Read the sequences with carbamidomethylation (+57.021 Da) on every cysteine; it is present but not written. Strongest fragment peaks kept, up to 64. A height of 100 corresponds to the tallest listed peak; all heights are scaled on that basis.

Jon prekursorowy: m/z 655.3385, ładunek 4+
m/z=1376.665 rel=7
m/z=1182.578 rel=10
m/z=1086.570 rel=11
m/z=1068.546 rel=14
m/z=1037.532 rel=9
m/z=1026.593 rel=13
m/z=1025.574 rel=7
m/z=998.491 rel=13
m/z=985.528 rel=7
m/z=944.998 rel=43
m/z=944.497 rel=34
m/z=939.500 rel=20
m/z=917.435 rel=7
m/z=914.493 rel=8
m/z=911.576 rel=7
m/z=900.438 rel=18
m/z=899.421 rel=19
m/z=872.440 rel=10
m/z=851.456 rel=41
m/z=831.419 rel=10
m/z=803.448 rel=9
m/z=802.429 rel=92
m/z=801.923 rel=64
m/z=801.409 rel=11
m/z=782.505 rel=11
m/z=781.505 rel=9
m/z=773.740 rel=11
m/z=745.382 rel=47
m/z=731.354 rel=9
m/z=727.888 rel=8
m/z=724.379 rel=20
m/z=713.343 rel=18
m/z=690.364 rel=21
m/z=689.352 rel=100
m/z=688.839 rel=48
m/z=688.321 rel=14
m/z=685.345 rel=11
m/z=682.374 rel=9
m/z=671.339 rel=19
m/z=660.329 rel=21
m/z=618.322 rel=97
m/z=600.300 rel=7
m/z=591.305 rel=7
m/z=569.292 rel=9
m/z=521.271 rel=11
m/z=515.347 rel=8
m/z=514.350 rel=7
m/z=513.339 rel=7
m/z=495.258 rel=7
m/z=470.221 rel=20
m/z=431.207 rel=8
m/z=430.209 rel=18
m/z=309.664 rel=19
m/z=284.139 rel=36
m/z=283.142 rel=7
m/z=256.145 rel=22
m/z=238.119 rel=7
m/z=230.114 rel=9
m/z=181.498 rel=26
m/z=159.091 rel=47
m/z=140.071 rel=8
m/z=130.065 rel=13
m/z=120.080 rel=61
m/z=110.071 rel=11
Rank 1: QTAFPWWVLLGHNEHIAPSTASR, very strong
Theoretical neutral mass: 2617.3190 Da; Precursor mass error: +2.3 ppm; Share of listed intensity explained: 80%; Bond coverage: 15 of 22; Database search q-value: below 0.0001; Protein's organism: Toxoplasma gondii; Order not shown by the fragments: Q1-T2, A3-F4, H15-I16, S19-R23
Assigned peaks: 689.352 = y7; 618.322 = y6; 802.429 = y15^2+ M+1; 801.923 = y15^2+; 120.080 = Imm-F; 688.839 = y13^2+; 745.382 = y14^2+; 159.091 = Imm-W; 944.998 = y17^2+ M+1; 851.456 = y16^2+; 284.139 = int(PW); 944.497 = y17^2+; 256.145 = int(PW-CO); 660.329 = y12^2+; 724.379 = y19^3+; 470.221 = int(PWW); 939.500 = y9; 899.421 = b7-H2O; 309.664 = y6^2+; 671.339 = y7-H2O; 713.343 = b6-H2O; 900.438 = b15-NH3^2+; 430.209 = b4-H2O; 1068.546 = y10; 998.491 = b8-H2O; 110.071 = Imm-H; 521.271 = y5; 831.419 = b14-H2O^2+; 1182.578 = y11; 230.114 = b2; 1037.532 = y18^2+; 569.292 = int(PWWV); 682.374 = int(PWWVL); 731.354 = b6; 431.207 = int(FPW); 917.435 = b7; 1376.665 = y13; 283.142 = b3-H2O

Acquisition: The sample derives from Toxoplasma gondii ME49. The enzyme used for digestion was trypsin. Recorded on Orbitrap Eclipse.